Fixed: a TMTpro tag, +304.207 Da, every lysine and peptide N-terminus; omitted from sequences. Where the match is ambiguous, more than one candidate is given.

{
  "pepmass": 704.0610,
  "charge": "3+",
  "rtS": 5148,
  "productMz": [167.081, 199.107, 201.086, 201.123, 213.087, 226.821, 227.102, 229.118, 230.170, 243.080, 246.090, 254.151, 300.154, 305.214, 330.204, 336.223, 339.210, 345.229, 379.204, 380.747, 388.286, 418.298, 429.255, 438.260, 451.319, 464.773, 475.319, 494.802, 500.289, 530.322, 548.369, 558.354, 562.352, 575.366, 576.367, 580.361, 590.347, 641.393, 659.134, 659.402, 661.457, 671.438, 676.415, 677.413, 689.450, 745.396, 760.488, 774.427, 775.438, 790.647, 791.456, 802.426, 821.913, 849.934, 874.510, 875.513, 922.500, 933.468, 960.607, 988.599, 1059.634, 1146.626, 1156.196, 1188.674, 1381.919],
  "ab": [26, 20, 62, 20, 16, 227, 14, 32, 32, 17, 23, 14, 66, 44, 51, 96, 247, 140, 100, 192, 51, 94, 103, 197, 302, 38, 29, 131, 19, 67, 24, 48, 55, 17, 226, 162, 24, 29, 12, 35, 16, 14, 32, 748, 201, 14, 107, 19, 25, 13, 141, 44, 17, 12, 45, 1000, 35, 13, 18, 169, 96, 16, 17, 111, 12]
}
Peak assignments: y1 +K = 451.319, y2 +E = 580.361, y3 +P = 677.413, y3++ = 339.210, y4 +N = 791.456, y5 +M = 922.500, b1 +L = 418.298, b2 +G = 475.319, b3 +T = 576.367, b4 +L = 689.450, b5 +A = 760.488, b6 +D = 875.513, b7 +L = 988.599, b8 +A = 1059.634, b9 +E = 1188.674, y2-H2O = 562.352, y3-H2O = 659.402, y3-H2O++ = 330.204, y4-NH3 = 774.427, b3-H2O = 558.354, b4-H2O = 671.438, a3 = 548.369, a4 = 661.457, a7 = 960.607, PE-CO internal = 199.107, AE internal = 201.086, DL-CO internal = 201.123, PE internal = 227.102, DL internal = 229.118, MN internal = 246.090, LAD internal = 300.154, intact tag = 305.214
Potential peptides: {"LGTLADLAEMNPEK": "99%"}
PTMs: only the fixed ones
Molecular formula: C80[13C]14H158N18[15N]4O29S
Calculated mass: 2109.1637 Da
Precursor mass error: -1.2 ppm
Intensity explained: 70%
Bond coverage: 13 of 13
From protein: Adventurous gliding motility protein U (Bd0417, Q6MQP3)
Precursor neutral mass: 2109.161 Da
Stretches of unproven order: none

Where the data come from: The sample analysed here came from Bdellovibrio bacteriovorus HD100. Sample conditions: strain: HD100 and K-12 MG1655; material: cell pellet; genotype: wild type; medium: Ca/HEPES buffer. The proteins had been digested by trypsin. The instrument in this experiment was Orbitrap Fusion Lumos.